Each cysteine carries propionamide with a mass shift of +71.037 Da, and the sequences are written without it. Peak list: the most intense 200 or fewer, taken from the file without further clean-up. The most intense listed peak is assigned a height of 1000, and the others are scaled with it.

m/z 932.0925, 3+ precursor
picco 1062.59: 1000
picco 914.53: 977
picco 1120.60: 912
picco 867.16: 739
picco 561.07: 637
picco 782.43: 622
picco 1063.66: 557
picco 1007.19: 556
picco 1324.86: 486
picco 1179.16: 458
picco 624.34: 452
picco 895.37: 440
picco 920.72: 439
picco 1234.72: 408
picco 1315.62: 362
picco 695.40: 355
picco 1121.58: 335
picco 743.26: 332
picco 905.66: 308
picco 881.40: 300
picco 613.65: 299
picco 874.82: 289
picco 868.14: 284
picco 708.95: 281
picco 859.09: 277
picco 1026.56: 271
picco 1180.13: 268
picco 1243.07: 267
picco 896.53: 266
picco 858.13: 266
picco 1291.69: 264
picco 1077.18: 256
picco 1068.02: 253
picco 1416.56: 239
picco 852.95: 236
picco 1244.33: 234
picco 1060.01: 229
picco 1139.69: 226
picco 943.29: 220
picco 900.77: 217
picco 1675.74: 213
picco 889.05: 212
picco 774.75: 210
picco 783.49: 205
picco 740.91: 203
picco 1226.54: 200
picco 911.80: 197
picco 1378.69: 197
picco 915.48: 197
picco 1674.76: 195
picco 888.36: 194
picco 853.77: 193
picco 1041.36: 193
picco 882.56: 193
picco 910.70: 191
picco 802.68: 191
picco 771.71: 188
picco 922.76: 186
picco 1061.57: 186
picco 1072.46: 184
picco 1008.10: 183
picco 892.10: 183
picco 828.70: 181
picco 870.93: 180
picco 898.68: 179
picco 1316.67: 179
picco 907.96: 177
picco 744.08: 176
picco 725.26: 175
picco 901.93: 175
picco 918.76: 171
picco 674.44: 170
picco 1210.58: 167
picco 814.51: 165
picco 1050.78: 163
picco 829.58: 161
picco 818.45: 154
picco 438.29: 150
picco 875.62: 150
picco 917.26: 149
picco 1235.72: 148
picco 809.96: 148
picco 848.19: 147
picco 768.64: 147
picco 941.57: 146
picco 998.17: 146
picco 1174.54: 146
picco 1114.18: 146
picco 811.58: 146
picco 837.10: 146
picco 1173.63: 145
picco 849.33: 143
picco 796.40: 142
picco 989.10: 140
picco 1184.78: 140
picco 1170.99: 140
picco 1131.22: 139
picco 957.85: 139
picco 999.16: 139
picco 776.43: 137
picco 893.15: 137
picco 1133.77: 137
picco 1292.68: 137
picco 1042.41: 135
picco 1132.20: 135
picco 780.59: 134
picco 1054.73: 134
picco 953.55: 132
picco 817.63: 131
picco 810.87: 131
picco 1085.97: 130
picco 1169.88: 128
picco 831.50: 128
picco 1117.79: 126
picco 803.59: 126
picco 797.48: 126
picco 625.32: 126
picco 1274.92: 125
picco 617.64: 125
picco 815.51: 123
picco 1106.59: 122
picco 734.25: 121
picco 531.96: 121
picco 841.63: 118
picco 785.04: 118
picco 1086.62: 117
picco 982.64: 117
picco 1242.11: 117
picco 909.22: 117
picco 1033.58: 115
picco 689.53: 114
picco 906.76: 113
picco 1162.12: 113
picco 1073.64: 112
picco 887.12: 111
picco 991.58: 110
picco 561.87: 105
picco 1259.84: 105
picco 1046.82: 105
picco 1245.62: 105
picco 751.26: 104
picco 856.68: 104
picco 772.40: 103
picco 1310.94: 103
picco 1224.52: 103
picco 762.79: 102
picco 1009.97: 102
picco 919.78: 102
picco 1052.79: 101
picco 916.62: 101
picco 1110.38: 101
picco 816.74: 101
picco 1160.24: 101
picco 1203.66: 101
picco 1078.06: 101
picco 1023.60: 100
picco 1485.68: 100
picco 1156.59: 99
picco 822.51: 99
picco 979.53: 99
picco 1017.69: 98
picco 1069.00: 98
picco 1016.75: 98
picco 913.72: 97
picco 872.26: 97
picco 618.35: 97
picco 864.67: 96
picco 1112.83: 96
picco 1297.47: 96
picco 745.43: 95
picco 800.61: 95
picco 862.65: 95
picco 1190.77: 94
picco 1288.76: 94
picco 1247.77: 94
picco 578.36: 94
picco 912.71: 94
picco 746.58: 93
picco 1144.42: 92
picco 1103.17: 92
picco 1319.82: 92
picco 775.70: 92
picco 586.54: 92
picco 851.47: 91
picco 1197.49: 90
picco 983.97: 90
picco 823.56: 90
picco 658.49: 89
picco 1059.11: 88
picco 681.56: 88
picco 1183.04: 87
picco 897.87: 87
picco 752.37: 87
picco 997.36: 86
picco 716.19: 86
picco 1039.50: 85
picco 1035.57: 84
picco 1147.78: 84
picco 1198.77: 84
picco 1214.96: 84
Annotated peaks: 438.29 y3 +QYK, 624.34 y4 +W, 695.40 y5 +A, 782.43 y6 +S, 895.37 y7 +L, 1023.60 y8 +Q, 1120.60 y9 +P, 561.07 y9²⁺, 1234.72 y10 +N, 1291.69 y11 +G, 1378.69 y12 +S, 811.58 y15²⁺ +AAT, 1026.56 y19²⁺, 743.26 b6, 1072.46 b9 +AEE, 1315.62 b12 +TAA, 658.49 b12²⁺, 1416.56 b13 +T, 708.95 b13²⁺, 1674.76 b16 +SGN, 1007.19 b19²⁺ +PQL, 1085.97 b21²⁺ +SA, 1179.16 b22²⁺ +W, 1243.07 b23²⁺ +Q, 1324.86 b24²⁺ +Y, 796.40 b7-H2O, 1226.54 b11-H2O, 625.32 y4+i, 744.08 b6+i, 783.49 y6+i, 896.53 y7+i, 1073.64 b9+i, 1121.58 y9+i, 1235.72 y10+i, 1292.68 y11+i, 1316.67 b12+i, 1675.74 b16+i
Candidates, best first: {"M[+15.9949]STYMLAEETAATSGNPQLSAWQYK": "50%", "MSTYM[+15.9949]LAEETAATSGNPQLSAWQYK": "45%"}
Neutral mass: 2793.256 Da

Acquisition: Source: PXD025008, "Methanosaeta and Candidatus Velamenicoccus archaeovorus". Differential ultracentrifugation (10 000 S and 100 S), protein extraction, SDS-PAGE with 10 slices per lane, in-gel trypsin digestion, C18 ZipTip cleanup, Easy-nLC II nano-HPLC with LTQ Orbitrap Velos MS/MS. Recorded for this sample: run type: fraction series; organism: Methanosaeta and Candidatus Velamenicoccus archaeovorus (enrichment culture); material: cells; medium: methanogenic medium with limonene as carbon source; fraction: gel slice 02. Enzymatic digestion was performed using trypsin. Spectra were acquired by CID fragmentation; the instrument was LTQ Orbitrap Velos. Fragments were measured at unit resolution, so match them within 0.5 m/z.